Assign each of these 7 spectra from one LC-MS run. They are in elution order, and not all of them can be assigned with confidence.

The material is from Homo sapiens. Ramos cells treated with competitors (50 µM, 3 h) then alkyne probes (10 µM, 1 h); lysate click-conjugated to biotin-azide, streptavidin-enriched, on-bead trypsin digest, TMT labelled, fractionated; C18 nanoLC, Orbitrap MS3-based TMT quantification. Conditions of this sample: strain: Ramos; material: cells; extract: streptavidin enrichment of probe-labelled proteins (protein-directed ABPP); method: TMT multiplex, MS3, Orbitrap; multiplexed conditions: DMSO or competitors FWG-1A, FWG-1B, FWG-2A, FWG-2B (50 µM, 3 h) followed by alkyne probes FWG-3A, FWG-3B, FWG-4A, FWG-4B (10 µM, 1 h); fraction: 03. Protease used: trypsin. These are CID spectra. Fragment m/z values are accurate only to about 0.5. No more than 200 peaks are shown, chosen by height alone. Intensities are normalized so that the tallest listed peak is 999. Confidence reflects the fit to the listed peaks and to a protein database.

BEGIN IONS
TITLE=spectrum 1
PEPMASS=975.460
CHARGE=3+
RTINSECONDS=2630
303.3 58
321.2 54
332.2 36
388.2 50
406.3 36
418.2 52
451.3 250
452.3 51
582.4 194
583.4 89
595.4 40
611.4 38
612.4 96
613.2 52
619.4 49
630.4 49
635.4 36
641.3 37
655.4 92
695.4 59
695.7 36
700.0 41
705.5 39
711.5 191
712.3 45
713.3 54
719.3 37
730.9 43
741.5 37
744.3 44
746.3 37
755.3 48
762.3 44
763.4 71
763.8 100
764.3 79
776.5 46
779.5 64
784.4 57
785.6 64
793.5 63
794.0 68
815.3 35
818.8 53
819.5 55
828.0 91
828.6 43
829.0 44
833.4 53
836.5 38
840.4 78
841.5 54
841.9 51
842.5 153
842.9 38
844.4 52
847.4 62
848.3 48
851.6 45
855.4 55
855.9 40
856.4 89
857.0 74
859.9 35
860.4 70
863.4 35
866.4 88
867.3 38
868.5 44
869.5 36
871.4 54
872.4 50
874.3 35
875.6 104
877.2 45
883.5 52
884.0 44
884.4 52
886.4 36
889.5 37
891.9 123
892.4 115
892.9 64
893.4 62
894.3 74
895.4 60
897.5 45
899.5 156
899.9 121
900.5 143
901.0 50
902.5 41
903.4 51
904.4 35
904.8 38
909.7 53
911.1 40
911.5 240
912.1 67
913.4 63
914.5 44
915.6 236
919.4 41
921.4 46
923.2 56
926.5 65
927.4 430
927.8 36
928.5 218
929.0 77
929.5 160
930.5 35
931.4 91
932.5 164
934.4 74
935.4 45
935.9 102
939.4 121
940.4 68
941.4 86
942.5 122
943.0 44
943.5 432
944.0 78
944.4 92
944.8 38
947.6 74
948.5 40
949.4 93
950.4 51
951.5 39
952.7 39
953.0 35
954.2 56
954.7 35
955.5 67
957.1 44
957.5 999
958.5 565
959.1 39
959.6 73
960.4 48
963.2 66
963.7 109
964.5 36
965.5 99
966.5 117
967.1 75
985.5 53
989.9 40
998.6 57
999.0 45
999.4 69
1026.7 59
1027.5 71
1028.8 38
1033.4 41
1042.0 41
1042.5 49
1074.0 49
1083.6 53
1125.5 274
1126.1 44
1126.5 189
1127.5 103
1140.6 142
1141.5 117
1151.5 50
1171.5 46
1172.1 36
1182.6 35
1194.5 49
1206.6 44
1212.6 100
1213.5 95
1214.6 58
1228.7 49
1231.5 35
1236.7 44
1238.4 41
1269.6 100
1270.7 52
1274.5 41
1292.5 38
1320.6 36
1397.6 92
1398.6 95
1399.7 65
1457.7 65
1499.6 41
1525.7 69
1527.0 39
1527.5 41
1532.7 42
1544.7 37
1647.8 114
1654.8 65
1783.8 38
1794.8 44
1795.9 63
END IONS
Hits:
- [+304.2071]-AGDM[+15.9949]GNC[+57.0215]VSGQQQEGGVSEEMK[+304.2071] at M+2: 70%
- [+304.2071]-AGDM[+15.9949]GNC[+57.0215]VSGQQQ[+0.9840]EGGVSEEMK[+304.2071] at M+1: 10%
- [+304.2071]-AGDM[+15.9949]GN[+0.9840]C[+57.0215]VSGQQQEGGVSEEMK[+304.2071] at M+1: 10%
- [+304.2071]-AGDM[+15.9949]GNC[+57.0215]VSGQ[+0.9840]QQEGGVSEEMK[+304.2071] at M+1: 5%
The 1 Da shift has two readings: isotope or deamidation.
Assignments (first sequence):
451.3,y1
582.4,y2
711.5,y3
840.4,y4
927.4,y5
1083.6,y7
1140.6,y8
1269.6,y9
856.4,y13(2+)
899.5,y14(2+)
695.4,b4
866.4,b6
1125.5,b8
1212.6,b9
891.9,b14(2+)
911.5,b15-H2O(2+)
1397.6,b11 or y10
452.3,y1+i
583.4,y2+i
712.3,y3+i
841.5,y4+i
867.3,b6+i
1141.5,y8+i
1213.5,b9+i
1270.7,y9+i

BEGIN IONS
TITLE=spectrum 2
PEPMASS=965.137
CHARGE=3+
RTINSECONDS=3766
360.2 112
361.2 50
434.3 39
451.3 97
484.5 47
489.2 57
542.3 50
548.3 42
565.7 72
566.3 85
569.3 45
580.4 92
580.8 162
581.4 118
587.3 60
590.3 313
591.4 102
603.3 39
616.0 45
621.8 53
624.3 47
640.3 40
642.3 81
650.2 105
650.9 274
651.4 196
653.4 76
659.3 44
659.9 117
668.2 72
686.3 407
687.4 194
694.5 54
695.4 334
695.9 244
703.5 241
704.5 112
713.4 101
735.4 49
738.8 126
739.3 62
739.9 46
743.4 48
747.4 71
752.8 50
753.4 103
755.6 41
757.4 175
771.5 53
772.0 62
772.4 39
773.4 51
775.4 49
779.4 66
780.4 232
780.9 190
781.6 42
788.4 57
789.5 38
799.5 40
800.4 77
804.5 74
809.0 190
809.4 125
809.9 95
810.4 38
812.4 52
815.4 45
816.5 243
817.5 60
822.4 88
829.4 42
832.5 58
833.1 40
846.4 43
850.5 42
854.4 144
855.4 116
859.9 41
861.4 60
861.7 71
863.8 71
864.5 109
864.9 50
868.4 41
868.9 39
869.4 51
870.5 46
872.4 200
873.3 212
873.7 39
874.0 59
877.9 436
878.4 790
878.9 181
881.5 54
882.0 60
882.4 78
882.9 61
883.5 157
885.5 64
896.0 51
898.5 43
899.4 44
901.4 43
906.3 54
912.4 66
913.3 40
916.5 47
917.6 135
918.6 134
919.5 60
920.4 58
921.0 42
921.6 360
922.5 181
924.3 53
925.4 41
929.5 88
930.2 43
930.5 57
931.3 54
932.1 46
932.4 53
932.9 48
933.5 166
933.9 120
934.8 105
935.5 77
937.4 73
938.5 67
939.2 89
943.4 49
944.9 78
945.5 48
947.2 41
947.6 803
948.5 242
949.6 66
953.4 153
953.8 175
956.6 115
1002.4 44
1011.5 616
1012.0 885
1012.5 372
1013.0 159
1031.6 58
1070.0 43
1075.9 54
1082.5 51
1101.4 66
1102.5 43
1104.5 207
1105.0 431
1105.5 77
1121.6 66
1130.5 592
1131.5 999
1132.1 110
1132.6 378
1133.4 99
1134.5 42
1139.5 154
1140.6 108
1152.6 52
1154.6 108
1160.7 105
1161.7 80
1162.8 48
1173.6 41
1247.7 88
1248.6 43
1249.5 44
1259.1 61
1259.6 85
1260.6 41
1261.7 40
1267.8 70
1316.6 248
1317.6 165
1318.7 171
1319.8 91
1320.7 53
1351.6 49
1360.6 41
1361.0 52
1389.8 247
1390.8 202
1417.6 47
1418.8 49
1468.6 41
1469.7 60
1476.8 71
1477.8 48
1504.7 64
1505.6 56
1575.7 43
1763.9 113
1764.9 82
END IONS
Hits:
- [+304.2071]-EGVILTNESAASTGQ[+0.9840]PDNDVTEGQR: 85%
Calculated monoisotopic mass: 2892.3909 Da
Assignments:
360.2,y3
489.2,y4
804.5,y7
1130.5,y10
1259.6,y11
1316.6,y12
1417.6,y13
1504.7,y14
752.8,y14(2+)
1575.7,y15
434.3,b1
703.5,b4
816.5,b5
917.6,b6
1031.6,b7
1160.7,b8
1247.7,b9
1318.7,b10
1389.8,b11
695.4,b11(2+)
1476.8,b12
1763.9,b15
809.0,b14-H2O(2+)
590.3,y5 or b3
704.5,b4+i
817.5,b5+i
1161.7,b8+i
1248.6,b9+i
1260.6,y11+i
1317.6,y12+i
1319.8,b10+i
1390.8,b11+i
1418.8,y13+i
1477.8,b12+i
1505.6,y14+i
1764.9,b15+i

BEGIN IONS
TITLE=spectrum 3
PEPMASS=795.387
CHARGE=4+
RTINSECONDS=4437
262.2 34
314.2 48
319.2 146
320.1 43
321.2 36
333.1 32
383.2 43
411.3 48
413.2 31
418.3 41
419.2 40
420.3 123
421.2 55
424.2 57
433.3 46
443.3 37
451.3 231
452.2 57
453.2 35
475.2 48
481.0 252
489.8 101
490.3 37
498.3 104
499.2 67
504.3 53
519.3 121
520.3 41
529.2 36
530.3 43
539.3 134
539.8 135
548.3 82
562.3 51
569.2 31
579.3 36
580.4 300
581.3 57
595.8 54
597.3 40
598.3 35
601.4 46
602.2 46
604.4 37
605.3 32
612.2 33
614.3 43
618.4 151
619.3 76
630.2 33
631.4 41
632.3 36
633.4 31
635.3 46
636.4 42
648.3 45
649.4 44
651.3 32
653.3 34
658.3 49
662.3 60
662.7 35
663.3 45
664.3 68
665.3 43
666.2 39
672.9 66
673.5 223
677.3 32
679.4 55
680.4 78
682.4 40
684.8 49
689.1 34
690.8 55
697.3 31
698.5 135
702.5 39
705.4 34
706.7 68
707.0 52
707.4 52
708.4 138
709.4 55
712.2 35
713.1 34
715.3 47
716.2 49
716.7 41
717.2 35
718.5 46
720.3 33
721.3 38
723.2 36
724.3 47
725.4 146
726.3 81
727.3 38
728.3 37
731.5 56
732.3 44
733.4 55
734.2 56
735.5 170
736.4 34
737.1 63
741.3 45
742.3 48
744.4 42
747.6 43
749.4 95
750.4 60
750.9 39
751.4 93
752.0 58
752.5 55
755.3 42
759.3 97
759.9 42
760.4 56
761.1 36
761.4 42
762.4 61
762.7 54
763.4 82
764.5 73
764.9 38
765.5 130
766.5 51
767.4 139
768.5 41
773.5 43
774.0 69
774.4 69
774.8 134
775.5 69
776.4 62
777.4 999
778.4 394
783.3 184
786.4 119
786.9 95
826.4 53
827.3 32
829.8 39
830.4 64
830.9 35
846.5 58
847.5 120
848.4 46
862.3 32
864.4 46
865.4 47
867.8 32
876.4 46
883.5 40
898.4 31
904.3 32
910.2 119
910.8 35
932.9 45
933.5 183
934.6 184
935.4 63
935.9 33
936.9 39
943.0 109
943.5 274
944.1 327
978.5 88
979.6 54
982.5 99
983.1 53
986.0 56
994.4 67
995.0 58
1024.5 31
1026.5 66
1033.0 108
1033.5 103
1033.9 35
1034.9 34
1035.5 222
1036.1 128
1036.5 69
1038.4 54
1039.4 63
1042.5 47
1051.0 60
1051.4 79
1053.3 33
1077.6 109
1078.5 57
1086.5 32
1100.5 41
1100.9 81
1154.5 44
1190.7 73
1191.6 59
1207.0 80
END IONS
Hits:
- [+304.2071]-GSVSETIVIDDEEDM[+15.9949]ETNQGQEK[+304.2071] at M+1: 90%
Calculated monoisotopic mass: 3176.5164 Da
Assignments:
451.3,y1
580.4,y2
708.4,y3
765.5,y4
1100.9,y16(2+)
548.3,b3
635.3,b4
865.4,b6
978.5,b7
1077.6,b8
1190.7,b9
1035.5,b16(2+)
847.5,b6-H2O
452.2,y1+i
581.3,y2+i
709.4,y3+i
766.5,y4+i
848.4,b6-H2O+i
979.6,b7+i
1078.5,b8+i
1191.6,b9+i

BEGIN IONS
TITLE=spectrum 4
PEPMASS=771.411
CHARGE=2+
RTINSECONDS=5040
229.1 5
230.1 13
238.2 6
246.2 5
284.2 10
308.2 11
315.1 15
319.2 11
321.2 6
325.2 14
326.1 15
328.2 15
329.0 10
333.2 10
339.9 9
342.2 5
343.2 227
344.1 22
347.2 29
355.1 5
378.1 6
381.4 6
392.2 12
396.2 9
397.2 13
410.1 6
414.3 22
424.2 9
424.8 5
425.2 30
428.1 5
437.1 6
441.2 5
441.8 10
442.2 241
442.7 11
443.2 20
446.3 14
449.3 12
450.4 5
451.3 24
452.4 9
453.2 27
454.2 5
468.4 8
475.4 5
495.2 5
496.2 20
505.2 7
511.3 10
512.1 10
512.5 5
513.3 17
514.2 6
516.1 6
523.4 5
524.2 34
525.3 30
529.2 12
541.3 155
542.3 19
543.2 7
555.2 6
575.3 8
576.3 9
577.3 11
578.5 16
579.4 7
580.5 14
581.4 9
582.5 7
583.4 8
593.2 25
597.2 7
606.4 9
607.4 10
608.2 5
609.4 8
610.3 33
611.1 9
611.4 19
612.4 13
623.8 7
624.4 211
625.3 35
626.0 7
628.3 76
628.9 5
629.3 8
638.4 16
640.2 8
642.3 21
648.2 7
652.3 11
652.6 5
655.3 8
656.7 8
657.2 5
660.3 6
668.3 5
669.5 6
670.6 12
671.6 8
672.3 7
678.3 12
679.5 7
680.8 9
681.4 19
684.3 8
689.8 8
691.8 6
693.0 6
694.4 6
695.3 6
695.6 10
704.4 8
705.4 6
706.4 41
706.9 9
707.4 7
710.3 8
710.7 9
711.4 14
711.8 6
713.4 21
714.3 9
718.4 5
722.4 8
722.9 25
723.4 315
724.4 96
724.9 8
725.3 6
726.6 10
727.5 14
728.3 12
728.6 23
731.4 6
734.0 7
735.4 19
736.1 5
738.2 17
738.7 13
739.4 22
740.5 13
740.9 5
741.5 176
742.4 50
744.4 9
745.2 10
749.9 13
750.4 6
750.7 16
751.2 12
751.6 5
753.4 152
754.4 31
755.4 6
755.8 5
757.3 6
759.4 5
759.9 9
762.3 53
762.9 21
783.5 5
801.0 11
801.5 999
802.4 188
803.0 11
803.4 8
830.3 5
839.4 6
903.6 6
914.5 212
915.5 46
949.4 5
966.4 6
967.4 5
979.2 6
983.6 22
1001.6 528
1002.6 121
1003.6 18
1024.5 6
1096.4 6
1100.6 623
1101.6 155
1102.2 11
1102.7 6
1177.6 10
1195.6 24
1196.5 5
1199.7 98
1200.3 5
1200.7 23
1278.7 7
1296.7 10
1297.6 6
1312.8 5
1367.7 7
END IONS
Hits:
- NDLVVSLPEEVTAR: 99%
Calculated monoisotopic mass: 1540.8097 Da
Assignments:
347.2,y3
801.5,y7
914.5,y8
1001.6,y9
1100.6,y10
1199.7,y11
343.2,b3
442.2,b4
541.3,b5
628.3,b6
741.5,b7
1195.6,b11
983.6,y9-H2O
425.2,b4-NH3
524.2,b5-NH3
610.3,b6-H2O
723.4,b7-H2O
414.3,a4
713.4,a7
542.3,b5+i
742.4,b7+i
802.4,y7+i
915.5,y8+i
1002.6,y9+i
1101.6,y10+i
1196.5,b11+i

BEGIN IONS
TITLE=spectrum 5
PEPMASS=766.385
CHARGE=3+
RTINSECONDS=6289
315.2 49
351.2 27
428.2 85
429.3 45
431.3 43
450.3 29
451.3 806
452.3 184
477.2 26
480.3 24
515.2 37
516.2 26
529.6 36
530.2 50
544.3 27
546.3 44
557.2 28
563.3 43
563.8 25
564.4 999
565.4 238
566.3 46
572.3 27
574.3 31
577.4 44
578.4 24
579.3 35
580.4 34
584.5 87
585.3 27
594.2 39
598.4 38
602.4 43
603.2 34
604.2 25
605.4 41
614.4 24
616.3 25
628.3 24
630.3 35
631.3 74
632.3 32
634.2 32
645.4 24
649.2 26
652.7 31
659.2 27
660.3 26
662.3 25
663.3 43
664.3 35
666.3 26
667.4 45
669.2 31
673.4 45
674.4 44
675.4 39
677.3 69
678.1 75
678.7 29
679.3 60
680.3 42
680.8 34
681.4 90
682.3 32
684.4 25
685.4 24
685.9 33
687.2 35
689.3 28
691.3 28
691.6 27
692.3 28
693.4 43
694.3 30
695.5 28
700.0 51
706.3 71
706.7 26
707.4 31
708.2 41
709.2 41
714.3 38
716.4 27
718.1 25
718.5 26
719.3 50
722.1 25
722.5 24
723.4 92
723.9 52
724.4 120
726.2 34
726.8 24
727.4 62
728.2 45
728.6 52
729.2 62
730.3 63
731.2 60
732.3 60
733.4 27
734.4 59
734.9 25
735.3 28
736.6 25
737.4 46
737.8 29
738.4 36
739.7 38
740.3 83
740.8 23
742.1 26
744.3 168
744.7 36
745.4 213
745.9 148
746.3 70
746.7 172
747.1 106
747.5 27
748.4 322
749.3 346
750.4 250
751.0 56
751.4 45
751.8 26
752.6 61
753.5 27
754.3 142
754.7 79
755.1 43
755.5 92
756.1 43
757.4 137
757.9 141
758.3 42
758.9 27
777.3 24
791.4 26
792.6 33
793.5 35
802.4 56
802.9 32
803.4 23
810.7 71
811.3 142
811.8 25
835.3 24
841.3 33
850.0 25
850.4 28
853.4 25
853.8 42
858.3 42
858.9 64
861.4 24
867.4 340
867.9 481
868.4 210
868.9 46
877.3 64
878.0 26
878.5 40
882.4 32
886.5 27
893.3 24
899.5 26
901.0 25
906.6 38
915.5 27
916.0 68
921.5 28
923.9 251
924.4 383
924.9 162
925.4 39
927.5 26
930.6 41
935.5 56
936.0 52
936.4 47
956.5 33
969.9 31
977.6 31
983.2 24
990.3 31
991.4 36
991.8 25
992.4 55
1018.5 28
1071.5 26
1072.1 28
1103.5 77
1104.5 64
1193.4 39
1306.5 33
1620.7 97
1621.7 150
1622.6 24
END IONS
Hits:
- SNILSDNPDFSDEADIIK[+304.2071]: 98%
Calculated monoisotopic mass: 2296.1395 Da
Assignments:
451.3,y1
564.4,y2
792.6,y4
315.2,b3
428.2,b4
630.3,b6
744.3,b7
841.3,b8
956.5,b9
1103.5,b10
1620.7,b15
867.9,b16(2+)
924.4,b17(2+)
452.3,y1+i
565.4,y2+i
1104.5,b10+i

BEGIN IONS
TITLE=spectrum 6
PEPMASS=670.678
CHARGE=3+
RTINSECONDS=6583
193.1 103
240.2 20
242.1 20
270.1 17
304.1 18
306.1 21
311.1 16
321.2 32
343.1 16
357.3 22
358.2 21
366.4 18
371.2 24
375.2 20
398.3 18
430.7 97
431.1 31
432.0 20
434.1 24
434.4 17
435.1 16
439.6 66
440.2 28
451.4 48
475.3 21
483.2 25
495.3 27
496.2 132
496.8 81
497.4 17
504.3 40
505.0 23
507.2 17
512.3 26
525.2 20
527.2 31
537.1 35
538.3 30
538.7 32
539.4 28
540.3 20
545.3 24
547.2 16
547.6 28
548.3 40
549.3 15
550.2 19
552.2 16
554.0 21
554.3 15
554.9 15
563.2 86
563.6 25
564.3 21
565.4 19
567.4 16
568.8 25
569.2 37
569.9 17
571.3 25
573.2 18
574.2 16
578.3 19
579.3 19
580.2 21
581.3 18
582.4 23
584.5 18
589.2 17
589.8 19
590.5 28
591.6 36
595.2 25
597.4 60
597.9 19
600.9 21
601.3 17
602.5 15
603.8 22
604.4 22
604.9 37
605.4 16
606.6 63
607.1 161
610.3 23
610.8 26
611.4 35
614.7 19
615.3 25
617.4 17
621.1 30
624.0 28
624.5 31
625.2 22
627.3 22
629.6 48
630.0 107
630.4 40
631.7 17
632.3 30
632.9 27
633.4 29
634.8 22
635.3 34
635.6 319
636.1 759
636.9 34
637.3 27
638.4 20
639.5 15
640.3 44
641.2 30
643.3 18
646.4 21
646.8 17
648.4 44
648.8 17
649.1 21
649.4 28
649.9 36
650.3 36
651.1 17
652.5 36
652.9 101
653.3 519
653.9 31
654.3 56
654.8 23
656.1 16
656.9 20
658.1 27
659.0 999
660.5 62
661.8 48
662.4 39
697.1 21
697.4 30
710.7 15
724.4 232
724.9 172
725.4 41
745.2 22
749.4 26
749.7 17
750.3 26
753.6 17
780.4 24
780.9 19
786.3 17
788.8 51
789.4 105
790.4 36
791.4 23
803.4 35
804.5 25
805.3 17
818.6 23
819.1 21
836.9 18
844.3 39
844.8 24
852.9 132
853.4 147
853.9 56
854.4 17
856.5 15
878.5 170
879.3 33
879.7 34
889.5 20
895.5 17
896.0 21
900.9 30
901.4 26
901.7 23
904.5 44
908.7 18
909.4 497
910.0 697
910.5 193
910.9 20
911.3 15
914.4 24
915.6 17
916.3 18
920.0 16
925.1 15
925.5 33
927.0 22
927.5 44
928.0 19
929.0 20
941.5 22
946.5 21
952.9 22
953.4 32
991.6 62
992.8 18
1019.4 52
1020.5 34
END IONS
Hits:
- [+304.2071]-ELTTEIDNNIEQISS: 99%
Calculated monoisotopic mass: 2009.0125 Da
Assignments:
193.1,y2
563.2,y5
648.4,b3
749.4,b4
878.5,b5
991.6,b6
496.2,b6(2+)
724.4,b10(2+)
789.4,b11(2+)
853.4,b12(2+)
909.4,b13(2+)
659.0,b9-H2O(2+)
879.3,b5+i
992.8,b6+i

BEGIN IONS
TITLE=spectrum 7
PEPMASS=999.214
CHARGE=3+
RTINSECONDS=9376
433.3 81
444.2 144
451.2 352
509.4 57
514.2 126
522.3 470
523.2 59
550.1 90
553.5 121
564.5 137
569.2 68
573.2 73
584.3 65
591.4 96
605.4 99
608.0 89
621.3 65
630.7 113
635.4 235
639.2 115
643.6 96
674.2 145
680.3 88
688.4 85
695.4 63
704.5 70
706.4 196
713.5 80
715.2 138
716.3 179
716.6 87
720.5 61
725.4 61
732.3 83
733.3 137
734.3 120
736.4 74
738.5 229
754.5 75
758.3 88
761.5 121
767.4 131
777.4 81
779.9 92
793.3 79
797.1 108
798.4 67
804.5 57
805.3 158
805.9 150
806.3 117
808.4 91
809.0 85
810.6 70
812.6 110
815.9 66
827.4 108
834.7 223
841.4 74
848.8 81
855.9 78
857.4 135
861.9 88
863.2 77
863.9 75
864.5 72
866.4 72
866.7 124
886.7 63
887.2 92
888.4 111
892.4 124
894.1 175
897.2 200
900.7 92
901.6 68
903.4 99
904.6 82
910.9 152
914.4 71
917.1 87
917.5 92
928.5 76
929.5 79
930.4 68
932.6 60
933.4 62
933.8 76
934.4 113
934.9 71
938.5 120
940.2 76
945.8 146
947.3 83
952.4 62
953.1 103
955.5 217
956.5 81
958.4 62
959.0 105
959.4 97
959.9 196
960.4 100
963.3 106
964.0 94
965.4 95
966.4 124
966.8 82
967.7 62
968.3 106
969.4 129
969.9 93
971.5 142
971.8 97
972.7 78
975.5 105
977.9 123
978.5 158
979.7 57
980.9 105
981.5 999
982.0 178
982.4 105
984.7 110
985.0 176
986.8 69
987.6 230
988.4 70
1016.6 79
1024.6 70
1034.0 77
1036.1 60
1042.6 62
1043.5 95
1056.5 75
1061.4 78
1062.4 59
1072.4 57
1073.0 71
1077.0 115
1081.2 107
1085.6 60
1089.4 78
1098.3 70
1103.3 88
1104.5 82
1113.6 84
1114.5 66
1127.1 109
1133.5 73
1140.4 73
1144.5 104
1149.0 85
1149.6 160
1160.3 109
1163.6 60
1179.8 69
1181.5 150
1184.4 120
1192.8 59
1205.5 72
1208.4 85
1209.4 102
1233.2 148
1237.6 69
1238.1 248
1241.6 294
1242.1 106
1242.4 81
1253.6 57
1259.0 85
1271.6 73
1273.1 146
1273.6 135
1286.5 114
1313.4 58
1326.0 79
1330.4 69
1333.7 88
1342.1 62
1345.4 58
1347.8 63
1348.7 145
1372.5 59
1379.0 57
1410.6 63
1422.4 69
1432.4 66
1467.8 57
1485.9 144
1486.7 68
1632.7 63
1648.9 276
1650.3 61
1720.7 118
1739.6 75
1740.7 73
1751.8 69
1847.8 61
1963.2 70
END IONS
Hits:
- VSVVEPGNFIAATSLYSPESIQAIAK[+304.2071]: 90%
Calculated monoisotopic mass: 2994.6238 Da
Assignments:
451.2,y1
522.3,y2
635.4,y3
706.4,y4
1163.6,y8
1347.8,y10
812.6,y12(2+)
1241.6,y21(2+)
514.2,b5
1042.6,b10
1113.6,b11
1485.9,b15
1648.9,b16
917.1,b18(2+)
981.5,b19(2+)
1237.6,b24(2+)
1273.1,b25(2+)
433.3,y1-H2O
688.4,y4-H2O
1467.8,b15-H2O
523.2,y2+i
1114.5,b11+i
1486.7,b15+i